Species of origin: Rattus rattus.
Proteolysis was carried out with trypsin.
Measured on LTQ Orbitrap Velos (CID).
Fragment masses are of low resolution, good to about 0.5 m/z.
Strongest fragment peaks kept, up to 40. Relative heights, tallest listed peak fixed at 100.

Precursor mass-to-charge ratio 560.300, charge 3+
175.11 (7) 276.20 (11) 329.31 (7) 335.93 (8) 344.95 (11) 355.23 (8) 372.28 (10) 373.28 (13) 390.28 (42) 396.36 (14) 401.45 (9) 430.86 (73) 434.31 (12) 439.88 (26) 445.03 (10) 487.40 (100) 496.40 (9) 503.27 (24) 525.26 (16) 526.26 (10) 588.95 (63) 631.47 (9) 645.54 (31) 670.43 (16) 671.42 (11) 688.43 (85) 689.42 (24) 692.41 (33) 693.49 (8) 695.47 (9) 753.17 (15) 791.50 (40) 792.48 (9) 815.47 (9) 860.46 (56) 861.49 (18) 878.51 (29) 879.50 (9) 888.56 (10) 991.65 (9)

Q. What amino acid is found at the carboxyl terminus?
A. Arginine (R).

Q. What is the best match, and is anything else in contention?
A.
1. [+304.2054]-EEEVSLQGINTR | 99%

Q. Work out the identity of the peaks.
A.
487.40  b6-H2O(2+)
688.43  y6
588.95  b8(2+)
860.46  b5-H2O
390.28  y3
791.50  b4
692.41  b3
645.54  b9(2+)
878.51  b5
439.88  b5(2+)
689.42  y6 iso1
503.27  y4
861.49  b5-H2O iso1
670.43  y6-H2O
753.17  b11(2+)
396.36  b4(2+)
373.28  y3-NH3
434.31  b1
344.95  y6(2+)
276.20  y2
888.56  y8
445.03  y8(2+)
372.28  y3-H2O
792.48  b4 iso1
879.50  b5 iso1
496.40  b6(2+)
991.65  b6
401.45  y7(2+)
693.49  b3 iso1
335.93  y6-H2O(2+)
175.11  y1

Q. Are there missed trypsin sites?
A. It has none.

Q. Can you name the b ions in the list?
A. b1, b3, b4, b5, b6, b8, b9 and b11.